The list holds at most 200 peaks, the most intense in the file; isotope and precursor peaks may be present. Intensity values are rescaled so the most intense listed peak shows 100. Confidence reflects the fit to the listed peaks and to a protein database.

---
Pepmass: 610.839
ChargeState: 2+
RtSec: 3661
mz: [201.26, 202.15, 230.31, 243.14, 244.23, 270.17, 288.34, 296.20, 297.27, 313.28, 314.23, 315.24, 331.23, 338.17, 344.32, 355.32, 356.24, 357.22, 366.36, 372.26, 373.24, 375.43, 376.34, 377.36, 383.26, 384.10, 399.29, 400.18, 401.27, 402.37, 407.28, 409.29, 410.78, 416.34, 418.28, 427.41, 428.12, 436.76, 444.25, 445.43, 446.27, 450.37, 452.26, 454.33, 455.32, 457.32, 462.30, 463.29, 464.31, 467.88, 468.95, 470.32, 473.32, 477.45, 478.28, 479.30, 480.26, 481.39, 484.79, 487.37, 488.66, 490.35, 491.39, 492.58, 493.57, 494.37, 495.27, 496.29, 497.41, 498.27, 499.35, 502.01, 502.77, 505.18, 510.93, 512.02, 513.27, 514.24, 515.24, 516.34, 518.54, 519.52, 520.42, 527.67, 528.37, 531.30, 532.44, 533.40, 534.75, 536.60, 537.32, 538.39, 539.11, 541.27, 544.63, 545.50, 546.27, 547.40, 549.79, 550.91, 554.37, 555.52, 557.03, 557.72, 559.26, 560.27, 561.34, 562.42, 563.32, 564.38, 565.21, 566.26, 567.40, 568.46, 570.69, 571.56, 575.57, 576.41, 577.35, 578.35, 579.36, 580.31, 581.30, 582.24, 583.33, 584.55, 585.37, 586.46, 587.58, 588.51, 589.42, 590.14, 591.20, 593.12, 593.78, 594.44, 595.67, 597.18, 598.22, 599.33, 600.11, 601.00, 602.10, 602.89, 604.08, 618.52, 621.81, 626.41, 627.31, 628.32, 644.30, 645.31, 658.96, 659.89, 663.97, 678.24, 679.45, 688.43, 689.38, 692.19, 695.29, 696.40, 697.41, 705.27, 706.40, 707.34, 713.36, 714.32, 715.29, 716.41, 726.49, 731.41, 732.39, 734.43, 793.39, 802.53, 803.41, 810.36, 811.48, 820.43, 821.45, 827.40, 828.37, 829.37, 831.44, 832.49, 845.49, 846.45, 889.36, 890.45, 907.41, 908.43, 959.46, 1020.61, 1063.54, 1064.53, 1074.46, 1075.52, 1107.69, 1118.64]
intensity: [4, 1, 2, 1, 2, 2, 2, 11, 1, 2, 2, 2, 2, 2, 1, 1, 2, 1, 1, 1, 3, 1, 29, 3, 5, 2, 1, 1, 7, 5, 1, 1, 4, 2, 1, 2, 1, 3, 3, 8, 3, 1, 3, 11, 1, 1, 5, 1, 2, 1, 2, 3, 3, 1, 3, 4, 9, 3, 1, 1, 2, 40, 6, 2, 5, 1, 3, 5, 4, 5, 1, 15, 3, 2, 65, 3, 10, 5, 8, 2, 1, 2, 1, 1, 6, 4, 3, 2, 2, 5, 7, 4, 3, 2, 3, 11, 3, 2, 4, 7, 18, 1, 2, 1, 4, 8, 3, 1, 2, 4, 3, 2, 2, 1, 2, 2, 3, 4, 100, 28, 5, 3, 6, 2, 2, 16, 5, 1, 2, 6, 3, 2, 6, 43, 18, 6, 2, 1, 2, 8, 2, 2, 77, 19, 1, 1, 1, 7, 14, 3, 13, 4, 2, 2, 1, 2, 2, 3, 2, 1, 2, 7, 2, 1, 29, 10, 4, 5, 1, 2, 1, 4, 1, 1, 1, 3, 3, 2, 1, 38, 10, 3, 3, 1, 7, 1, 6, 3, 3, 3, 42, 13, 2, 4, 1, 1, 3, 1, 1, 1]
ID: ISLSNESNK[+229.1629]
Match confidence: 0.99
Other candidates: none
Chemical formula: C48[13C]4H90N13[15N]O19
Theoretical neutral mass: 1219.6611 Da
Intensity explained: 58%
Residues the ladder does not order: none
Annotated peaks: b3-H2O = 296.20, b3 = 314.23, y1 = 376.34, y1 isotope = 377.36, b4-H2O = 383.26, b4-H2O isotope = 384.10, b4 = 401.27, y6^2+ = 454.33, y2-NH3 = 473.32, y2 = 490.35, y2 isotope = 491.39, b5-NH3 = 498.27, b5-NH3 isotope = 499.35, y7-H2O^2+ = 502.01, y7^2+ = 510.93, b5 = 515.24, b5 isotope = 516.34, y8-H2O^2+ = 545.50, y8^2+ = 554.37, y3 = 577.35, y3 isotope = 578.35, precursor-H2O^2+ = 602.10, b6-H2O = 626.41, b6-NH3 = 627.31, b6-NH3 isotope = 628.32, b6 = 644.30, b6 isotope = 645.31, y4-H2O = 688.43, y4 = 706.40, y4 isotope = 707.34, b7-H2O = 713.36, b7-NH3 = 714.32, b7-NH3 isotope = 715.29, b7 = 731.41, b7 isotope = 732.39, y5-NH3 = 803.41, y5 = 820.43, y5 isotope = 821.45, b8-H2O = 827.40, b8-NH3 = 828.37, b8-NH3 isotope = 829.37, b8 = 845.49, b8 isotope = 846.45, y6-NH3 = 890.45, y6 = 907.41, y6 isotope = 908.43, y7 = 1020.61

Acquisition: Sample organism: Homo sapiens. Recorded for this sample: strain: OCI-AML3; material: cells. For digestion, trypsin was used. Fragmentation = CID. Expect fragment mass errors of up to 0.5 m/z.